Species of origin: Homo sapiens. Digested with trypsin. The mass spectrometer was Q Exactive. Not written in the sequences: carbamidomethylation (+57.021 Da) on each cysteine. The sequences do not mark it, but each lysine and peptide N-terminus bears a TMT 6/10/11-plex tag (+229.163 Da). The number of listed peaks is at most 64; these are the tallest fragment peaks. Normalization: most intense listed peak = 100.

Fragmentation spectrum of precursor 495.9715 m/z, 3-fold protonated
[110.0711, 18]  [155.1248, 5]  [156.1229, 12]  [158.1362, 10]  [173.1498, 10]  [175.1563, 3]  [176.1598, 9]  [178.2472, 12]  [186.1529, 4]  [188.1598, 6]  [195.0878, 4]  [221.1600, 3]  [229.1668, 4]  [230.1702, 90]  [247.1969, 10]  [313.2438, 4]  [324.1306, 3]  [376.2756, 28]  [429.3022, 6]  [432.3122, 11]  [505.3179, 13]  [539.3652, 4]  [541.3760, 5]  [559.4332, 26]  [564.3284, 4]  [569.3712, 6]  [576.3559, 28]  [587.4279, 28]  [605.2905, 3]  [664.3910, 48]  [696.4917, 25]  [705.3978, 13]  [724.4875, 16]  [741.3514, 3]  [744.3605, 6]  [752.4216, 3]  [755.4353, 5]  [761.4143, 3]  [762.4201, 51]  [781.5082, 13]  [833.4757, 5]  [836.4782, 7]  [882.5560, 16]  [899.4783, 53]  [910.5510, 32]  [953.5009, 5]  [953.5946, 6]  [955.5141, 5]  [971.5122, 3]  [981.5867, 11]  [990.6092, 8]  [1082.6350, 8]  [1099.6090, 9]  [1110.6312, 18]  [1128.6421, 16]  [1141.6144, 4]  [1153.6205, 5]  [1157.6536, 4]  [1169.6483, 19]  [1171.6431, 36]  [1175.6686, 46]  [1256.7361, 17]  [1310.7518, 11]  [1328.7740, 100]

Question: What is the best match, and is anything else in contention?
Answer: KHGEAEK [firm]

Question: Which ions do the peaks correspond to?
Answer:
376.2756 y1 +K
505.3179 y2 +E
576.3559 y3 +A
705.3978 y4 +E
762.4201 y5 +G
899.4783 y6 +H
587.4279 b1 +K
724.4875 b2 +H
781.5082 b3 +G
910.5510 b4 +E
981.5867 b5 +A
1110.6312 b6 +E
559.4332 a1
696.4917 a2
882.5560 a4
953.5946 a5
1082.6350 a6
324.1306 int(HGE)
110.0711 Imm-H
230.1702 intact tag

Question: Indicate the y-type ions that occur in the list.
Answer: y1, y2, y3, y4, y5 and y6.